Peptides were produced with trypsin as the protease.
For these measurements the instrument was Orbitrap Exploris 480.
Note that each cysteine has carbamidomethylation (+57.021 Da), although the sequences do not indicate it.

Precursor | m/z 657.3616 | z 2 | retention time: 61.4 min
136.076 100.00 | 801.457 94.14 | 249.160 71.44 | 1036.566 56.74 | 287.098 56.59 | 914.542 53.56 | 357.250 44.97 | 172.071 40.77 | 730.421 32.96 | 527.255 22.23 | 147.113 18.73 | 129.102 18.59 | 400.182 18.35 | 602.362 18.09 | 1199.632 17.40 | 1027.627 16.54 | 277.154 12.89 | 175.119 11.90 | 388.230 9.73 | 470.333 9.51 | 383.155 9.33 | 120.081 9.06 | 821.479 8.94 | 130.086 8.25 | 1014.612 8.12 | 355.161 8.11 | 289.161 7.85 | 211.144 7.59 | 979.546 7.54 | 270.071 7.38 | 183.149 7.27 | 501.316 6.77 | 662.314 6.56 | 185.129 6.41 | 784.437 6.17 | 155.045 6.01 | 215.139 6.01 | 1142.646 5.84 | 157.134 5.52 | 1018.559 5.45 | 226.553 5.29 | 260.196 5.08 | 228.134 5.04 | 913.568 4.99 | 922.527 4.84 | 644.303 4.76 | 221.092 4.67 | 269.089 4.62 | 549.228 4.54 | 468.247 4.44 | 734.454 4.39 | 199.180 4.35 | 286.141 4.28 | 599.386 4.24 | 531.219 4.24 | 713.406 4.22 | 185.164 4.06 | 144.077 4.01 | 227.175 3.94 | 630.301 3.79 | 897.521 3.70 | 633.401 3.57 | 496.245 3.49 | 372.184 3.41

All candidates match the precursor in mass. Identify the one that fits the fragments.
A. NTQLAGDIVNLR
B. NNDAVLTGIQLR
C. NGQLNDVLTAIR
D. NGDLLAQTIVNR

D (NGDLLAQTIVNR).

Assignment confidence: 99%
Fragment ions: 144.077 is a_2 | 155.045 is b_2-NH3 | 157.134 is int. LA-CO | 172.071 is b_2 | 175.119 is y_1 | 185.129 is int. LA | 199.180 is int. LL-CO | 215.139 is int. TI | 227.175 is int. LL | 269.089 is b_3-H2O | 270.071 is b_3-NH3 | 286.141 is int. GDL | 287.098 is b_3 | 289.161 is y_2 | 383.155 is b_4-NH3 | 388.230 is y_3 | 400.182 is b_4 | 496.245 is b_5-NH3 | 501.316 is y_4 | 602.362 is y_5 | 730.421 is y_6 | 784.437 is y_7-NH3 | 801.457 is y_7 | 897.521 is y_8-NH3 | 914.542 is y_8 | 1027.627 is y_9 | 1142.646 is y_10
Further peaks fit a co-eluting peptide: IYGGTSTYLPIK (2+, m/z 656.86): 147.113 is y_1 | 260.196 is y_2 | 277.154 is b_2 | 357.250 is y_3 | 470.333 is y_4 | 633.401 is y_5 | 821.479 is y_7 | 922.527 is y_8 | 979.546 is y_9 | 1036.566 is y_10 | 1199.632 is y_11